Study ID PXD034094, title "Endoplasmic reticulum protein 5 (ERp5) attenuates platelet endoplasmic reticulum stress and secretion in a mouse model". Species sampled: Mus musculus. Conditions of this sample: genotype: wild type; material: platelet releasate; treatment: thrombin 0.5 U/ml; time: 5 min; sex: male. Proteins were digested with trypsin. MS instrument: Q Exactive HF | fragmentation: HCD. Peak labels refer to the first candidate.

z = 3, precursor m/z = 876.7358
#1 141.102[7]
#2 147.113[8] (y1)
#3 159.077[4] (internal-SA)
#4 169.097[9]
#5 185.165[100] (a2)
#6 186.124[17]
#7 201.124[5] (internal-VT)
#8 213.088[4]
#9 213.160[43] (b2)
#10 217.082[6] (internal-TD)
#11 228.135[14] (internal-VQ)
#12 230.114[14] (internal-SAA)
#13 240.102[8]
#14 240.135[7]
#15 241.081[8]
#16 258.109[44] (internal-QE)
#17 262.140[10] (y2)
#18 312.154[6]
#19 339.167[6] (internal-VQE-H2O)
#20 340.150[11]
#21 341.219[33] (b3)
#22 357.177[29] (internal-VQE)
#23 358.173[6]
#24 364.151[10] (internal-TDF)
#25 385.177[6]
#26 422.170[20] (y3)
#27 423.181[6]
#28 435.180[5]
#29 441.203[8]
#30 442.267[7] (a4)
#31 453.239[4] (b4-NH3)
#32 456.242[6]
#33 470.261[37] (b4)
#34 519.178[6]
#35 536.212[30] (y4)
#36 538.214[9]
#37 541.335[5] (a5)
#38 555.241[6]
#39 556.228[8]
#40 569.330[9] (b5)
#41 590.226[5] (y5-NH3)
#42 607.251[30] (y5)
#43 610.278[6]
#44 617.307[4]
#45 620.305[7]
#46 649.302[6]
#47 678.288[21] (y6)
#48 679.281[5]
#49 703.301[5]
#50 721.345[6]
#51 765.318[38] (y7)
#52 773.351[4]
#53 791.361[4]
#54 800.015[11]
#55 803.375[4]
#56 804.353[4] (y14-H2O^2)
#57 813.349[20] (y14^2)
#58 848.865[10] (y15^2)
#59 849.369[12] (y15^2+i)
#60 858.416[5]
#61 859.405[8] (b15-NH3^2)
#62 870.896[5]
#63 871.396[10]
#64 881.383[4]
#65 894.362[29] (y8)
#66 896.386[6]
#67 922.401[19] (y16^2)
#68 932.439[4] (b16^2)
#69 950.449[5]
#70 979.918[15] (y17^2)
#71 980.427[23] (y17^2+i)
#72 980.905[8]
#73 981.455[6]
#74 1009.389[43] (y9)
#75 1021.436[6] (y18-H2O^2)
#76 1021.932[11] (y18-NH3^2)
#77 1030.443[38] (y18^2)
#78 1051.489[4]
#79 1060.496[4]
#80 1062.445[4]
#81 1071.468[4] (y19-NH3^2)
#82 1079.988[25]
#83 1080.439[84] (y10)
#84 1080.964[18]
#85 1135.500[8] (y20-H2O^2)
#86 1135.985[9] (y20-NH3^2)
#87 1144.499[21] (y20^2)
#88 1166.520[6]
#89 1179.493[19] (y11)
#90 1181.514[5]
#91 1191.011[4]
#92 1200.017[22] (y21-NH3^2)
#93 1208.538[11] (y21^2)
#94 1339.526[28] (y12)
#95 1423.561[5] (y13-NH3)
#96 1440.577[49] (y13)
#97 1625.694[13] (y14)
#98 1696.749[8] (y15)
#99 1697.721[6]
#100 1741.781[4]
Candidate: LVQEVTDFAK[Carbamidomethyl]TC[Carbamidomethyl]VADESAANC[Carbamidomethyl]DK, strong
Modified residues: carbamidomethylation on K10, carbamidomethylation on C12 and carbamidomethylation on C21
Theoretical neutral mass: 2627.1843 Da
Precursor mass error: +0.5 ppm
Explained intensity: 76%